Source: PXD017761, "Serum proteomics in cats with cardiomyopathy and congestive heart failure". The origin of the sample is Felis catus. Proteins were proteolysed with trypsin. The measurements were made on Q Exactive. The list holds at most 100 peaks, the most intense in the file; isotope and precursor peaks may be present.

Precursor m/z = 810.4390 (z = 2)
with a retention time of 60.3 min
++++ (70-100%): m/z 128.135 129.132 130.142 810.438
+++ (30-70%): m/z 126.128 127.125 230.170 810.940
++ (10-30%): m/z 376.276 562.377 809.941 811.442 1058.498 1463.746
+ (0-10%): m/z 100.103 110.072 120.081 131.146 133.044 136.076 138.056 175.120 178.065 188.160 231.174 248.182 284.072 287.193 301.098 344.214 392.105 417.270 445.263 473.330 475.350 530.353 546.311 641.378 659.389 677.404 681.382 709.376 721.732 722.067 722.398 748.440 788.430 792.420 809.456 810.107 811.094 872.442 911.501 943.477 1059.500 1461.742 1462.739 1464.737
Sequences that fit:
#1 (tmt)-GGTTYYADSVK(tmt) [99%]
Theoretical neutral mass: 1618.8608 Da
Explained intensity: 85%
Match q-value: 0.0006
Protein: IgH variable region (A0A291NGW9)
Location: 73-83
Neutral mass: 1618.863 Da
Termini: one end was not made by the enzyme
Fragment assignments:
  126.128 reporter ion
  127.125 reporter ion
  128.135 reporter ion
  129.132 reporter ion
  130.142 reporter ion
  131.146 reporter ion
  136.076 Y immonium
  230.170 tag ion
  231.174 tag ion 13C
  287.193 b1
  344.214 b2
  376.276 y1
  417.270 a3
  445.263 b3
  475.350 y2
  546.311 b4
  562.377 y3
  659.389 y4-H2O
  677.404 y4
  681.382 a5
  709.376 b5
  748.440 y5
  810.438 prec++
  810.940 prec++ 13C
  811.442 prec++ 13C2
  872.442 b6
  911.501 y6
  943.477 b7
  1058.498 b8
  1059.500 b8 13C